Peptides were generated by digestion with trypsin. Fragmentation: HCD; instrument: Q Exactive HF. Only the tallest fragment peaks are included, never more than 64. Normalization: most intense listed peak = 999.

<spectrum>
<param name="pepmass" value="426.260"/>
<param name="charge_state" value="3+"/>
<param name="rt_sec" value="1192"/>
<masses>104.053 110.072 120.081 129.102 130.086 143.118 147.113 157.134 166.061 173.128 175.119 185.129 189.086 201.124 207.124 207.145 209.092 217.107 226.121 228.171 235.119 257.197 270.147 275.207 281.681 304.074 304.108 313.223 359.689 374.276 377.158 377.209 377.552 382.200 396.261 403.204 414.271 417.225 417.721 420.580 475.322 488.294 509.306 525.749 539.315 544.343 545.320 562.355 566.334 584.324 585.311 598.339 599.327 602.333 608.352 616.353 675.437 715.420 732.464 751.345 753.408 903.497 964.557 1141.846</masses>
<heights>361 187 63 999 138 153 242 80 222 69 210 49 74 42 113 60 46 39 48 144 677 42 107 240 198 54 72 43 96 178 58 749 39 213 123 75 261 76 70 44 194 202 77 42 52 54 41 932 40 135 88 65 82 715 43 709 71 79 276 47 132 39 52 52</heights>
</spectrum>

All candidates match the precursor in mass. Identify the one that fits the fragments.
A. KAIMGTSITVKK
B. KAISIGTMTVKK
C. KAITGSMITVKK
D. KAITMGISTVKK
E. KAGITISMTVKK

D. b and y ions matched to peaks: 10 for A, 8 for B, 9 for C, 15 for D and 6 for E.

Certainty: near certain
Peak identities: 104.053 immonium M, 129.102 y(1)-H2O, 130.086 y(1)-NH3, 147.113 y(1), 157.134 AI-CO internal, 173.128 IS-CO internal, 185.129 AI internal, 189.086 ST internal, 201.124 IS internal, 228.171 VK internal, 257.197 y(2)-H2O, 275.207 y(2), 281.681 y(5)++, 313.223 b(3), 374.276 y(3), 396.261 b(4)-H2O, 403.204 ITMG internal, 414.271 b(4), 420.580 p-NH3+++, 475.322 y(4), 539.315 y(10)++, 544.343 y(5)-H2O, 562.355 y(5), 584.324 b(6)-H2O, 585.311 b(6)-NH3, 602.333 b(6), 675.437 y(6), 715.420 b(7), 732.464 y(7), 903.497 b(9), 964.557 y(9)